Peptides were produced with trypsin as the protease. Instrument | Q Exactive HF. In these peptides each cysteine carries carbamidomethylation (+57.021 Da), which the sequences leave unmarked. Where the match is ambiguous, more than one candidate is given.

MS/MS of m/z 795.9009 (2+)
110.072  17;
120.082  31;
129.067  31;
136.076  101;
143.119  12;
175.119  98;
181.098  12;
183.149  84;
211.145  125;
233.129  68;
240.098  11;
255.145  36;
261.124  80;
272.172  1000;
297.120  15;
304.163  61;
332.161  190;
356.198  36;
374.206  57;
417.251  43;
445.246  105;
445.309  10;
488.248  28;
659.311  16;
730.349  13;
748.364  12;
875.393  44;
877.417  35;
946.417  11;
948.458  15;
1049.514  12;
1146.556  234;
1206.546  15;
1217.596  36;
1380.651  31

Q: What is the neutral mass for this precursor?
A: Mass (neutral) 1589.787 Da, computed as (m/z − 1.00728) × 2.

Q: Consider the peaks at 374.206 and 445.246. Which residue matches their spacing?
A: The residue matching the gap of 71.040 is alanine (A), residue mass 71.037.

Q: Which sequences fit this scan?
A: LPYAPTAFASAGGDPR - confident

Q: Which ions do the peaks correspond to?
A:
Imm-F 120.082
int AG 129.067
Imm-Y 136.076
y(1) 175.119
a(2) 183.149
b(2) 211.145
int PY-CO 233.129
y(2)-NH3 255.145
int PY 261.124
y(2) 272.172
int PYA 332.161
b(3)-H2O 356.198
b(3) 374.206
a(4) 417.251
b(4) 445.246
int PTAFA 488.248
y(7) 659.311
y(8) 730.349
y(9) 877.417
y(10) 948.458
y(12) 1146.556
y(13) 1217.596
y(14) 1380.651

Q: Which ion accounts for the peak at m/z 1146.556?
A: The ion at m/z 1146.556 is y(12), corresponding to the last 12 residues (PTAFASAGGDPR), charge 1+.